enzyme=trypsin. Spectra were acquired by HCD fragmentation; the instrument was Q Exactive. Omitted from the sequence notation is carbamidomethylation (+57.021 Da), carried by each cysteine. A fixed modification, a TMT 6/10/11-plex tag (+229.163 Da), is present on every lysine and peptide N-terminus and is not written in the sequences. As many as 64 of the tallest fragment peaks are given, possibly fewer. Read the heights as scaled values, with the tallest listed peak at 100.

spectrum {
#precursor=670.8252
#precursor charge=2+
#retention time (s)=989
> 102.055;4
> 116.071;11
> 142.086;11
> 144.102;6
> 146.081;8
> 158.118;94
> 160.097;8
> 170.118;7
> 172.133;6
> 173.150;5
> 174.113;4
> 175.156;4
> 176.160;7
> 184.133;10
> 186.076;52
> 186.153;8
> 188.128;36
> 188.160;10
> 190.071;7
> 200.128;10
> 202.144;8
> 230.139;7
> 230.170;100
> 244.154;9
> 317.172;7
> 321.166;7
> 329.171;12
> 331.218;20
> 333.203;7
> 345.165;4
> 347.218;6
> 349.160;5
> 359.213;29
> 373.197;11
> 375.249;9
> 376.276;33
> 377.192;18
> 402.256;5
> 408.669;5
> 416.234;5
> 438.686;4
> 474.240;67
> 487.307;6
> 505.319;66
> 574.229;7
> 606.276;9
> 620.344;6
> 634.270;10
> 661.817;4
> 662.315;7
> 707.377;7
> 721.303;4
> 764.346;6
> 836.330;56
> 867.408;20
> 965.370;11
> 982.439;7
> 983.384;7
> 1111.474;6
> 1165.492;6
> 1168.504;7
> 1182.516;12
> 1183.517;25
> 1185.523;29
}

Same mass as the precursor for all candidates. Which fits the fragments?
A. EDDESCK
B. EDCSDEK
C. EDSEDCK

Which one? B, EDCSDEK.

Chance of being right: 99%
Fragment annotation: 102.06 [imm E], 230.17 [whole tag], 331.22 [a1], 359.21 [b1], 376.28 [y1], 474.24 [b2], 487.31 [y2-H2O], 505.32 [y2], 606.28 [a3], 620.34 [y3], 634.27 [b3], 661.82 [parent-H2O++], 662.32 [parent-NH3++], 707.38 [y4], 721.30 [b4], 836.33 [b5], 867.41 [y5], 965.37 [b6], 982.44 [y6]